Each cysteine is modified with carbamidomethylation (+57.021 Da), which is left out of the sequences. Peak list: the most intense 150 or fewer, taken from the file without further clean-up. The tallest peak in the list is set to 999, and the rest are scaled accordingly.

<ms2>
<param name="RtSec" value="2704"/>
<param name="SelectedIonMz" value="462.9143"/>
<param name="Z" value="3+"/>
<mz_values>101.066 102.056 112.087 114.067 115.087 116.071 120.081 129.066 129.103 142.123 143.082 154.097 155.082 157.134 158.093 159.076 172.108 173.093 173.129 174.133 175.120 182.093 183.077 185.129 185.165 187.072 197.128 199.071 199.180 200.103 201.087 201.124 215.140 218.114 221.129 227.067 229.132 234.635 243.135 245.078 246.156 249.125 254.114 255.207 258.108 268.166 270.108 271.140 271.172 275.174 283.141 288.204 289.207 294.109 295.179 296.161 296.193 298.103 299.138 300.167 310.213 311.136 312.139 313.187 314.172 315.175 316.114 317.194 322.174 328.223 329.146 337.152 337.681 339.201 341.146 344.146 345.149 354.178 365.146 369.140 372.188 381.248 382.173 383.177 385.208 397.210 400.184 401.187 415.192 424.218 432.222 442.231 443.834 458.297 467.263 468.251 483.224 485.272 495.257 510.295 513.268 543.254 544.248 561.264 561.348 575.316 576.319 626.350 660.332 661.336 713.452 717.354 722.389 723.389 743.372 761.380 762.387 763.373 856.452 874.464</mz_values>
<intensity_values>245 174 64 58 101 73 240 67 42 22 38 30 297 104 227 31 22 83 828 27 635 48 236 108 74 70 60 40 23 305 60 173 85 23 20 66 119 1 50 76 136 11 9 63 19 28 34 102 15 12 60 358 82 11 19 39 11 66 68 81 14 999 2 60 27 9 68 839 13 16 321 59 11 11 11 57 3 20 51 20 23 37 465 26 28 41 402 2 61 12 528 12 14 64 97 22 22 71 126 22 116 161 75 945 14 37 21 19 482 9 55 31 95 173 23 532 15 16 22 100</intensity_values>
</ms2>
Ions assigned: 175.12 [y1 +R] | 246.16 [y2 +A] | 317.19 [y3 +A] | 432.22 [y4 +D] | 561.26 [y5 +E] | 660.33 [y6 +V] | 761.38 [y7 +T] | 874.46 [y8 +I] | 201.09 [b2 +EA] | 329.15 [b3 +Q] | 400.18 [b4 +A] | 513.27 [b5 +I] | 626.35 [b6 +I] | 158.09 [y1-NH3] | 229.13 [y2-NH3] | 300.17 [y3-NH3] | 415.19 [y4-NH3] | 543.25 [y5-H2O] | 743.37 [y7-H2O] | 372.19 [y7-H2O 2+] | 856.45 [y8-H2O] | 485.27 [y9-H2O 2+] | 183.08 [b2-H2O] | 311.14 [b3-H2O] | 382.17 [b4-H2O] | 495.26 [b5-H2O] | 102.06 [a1] | 173.09 [a2] | 115.09 [AA-CO internal] | 143.08 [AA internal] | 157.13 [AI-CO internal] | 159.08 [DA-CO internal] | 172.11 [AQ-CO internal] | 173.13 [TV-CO internal] | 185.13 [AI internal] | 187.07 [DA internal] | 197.13 [IT-H2O internal] | 200.10 [AQ internal] | 201.12 [TV internal] | 215.14 [IT internal] | 227.07 [ED-H2O internal] | 245.08 [ED internal] | 258.11 [DAA internal] | 271.14 [AQA internal] | 298.10 [EDA-H2O internal] | 310.21 [IIT-H2O internal] | 313.19 [QAI internal] | 316.11 [EDA internal] | 328.22 [IIT internal] | 344.15 [VED internal] | 112.09 [immonium R-NH3] | 174.13 [TV-CO internal isotope] | 312.14 [b3-H2O isotope] | 345.15 [VED internal isotope] | 383.18 [b4-H2O isotope] | 401.19 [b4 isotope] | 661.34 [y6 isotope] | 762.39 [y7 isotope]
Peptide: EAQAIITVEDAAR [99%]
Modifications: none
Share of listed intensity explained: 76%
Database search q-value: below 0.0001
From protein: Cytosol non-specific dipeptidase (HMPREF9195_00954, A0AA87TF44)
Position in protein: 258-270
Measured neutral mass: 1385.721 Da
Residues whose order the peaks leave open: E1-A2

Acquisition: The sample: material: cell pellet. Digested with trypsin. Spectra were acquired on Q Exactive.